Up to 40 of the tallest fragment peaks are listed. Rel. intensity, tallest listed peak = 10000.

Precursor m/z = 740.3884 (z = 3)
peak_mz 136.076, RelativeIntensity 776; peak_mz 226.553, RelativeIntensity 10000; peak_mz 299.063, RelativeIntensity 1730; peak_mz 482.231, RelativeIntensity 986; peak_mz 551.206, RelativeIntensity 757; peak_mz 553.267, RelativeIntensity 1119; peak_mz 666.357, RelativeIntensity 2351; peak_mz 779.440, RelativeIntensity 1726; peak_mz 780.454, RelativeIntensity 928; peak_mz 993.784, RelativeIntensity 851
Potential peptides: {"GTLGTIHATDVM(+15.99)NLILAYSGR": 0.30, "GTIGTIHATDVM(+15.99)NLILAYSGR": 0.30}
Peaks accounted for (best match): 136.08 imm(Y), 482.23 y4, 553.27 y5, 666.36 y6, 779.44 y7

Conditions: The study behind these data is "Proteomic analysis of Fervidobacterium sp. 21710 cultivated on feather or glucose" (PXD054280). Recorded for this sample: organism: Fervidobacterium sp; strain: DSM 21710; genome: CP126500. Digestion was done with trypsin. Note that the instrument was Orbitrap Exploris 480.